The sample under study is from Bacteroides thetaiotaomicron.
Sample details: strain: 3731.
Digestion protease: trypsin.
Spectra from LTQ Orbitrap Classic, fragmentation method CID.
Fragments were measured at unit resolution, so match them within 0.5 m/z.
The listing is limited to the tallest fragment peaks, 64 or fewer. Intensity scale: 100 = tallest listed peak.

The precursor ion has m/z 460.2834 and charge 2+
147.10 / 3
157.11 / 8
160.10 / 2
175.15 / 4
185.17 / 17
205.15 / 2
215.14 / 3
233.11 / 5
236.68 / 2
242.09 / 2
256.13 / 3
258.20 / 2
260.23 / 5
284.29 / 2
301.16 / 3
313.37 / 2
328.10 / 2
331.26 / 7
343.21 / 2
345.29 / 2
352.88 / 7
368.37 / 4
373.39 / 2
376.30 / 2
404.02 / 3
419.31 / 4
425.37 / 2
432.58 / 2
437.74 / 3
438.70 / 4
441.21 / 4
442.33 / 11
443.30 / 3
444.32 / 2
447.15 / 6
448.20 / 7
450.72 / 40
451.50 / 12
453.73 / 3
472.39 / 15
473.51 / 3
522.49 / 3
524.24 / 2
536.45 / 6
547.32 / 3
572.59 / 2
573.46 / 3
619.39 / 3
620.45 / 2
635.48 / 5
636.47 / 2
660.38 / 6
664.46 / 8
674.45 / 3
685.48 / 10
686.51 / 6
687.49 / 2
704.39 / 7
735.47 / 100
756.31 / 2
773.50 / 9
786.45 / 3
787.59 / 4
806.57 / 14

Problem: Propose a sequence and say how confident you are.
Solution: LAAQYILK, 99%

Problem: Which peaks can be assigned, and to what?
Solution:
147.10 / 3 [y1]
157.11 / 8 [a2]
160.10 / 2 [none]
175.15 / 4 [none]
185.17 / 17 [b2]
205.15 / 2 [none]
215.14 / 3 [none]
233.11 / 5 [none]
236.68 / 2 [none]
242.09 / 2 [none]
256.13 / 3 [b3]
258.20 / 2 [none]
260.23 / 5 [y2]
284.29 / 2 [none]
301.16 / 3 [none]
313.37 / 2 [none]
328.10 / 2 [none]
331.26 / 7 [none]
343.21 / 2 [none]
345.29 / 2 [none]
352.88 / 7 [none]
368.37 / 4 [none]
373.39 / 2 [y3]
376.30 / 2 [none]
404.02 / 3 [none]
419.31 / 4 [none]
425.37 / 2 [none]
432.58 / 2 [none]
437.74 / 3 [none]
438.70 / 4 [none]
441.21 / 4 [none]
442.33 / 11 [none]
443.30 / 3 [none]
444.32 / 2 [none]
447.15 / 6 [none]
448.20 / 7 [none]
450.72 / 40 [none]
451.50 / 12 [none]
453.73 / 3 [none]
472.39 / 15 [none]
473.51 / 3 [none]
522.49 / 3 [none]
524.24 / 2 [none]
536.45 / 6 [y4]
547.32 / 3 [b5]
572.59 / 2 [none]
573.46 / 3 [none]
619.39 / 3 [none]
620.45 / 2 [none]
635.48 / 5 [none]
636.47 / 2 [none]
660.38 / 6 [b6]
664.46 / 8 [y5]
674.45 / 3 [none]
685.48 / 10 [none]
686.51 / 6 [none]
687.49 / 2 [none]
704.39 / 7 [none]
735.47 / 100 [y6]
756.31 / 2 [none]
773.50 / 9 [b7]
786.45 / 3 [none]
787.59 / 4 [none]
806.57 / 14 [y7]

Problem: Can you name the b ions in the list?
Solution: b2, b3, b5, b6 and b7.

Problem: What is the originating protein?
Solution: Copper resistance protein NlpE (DW011_25635, A0A0P0F3A9), residues 136 to 143.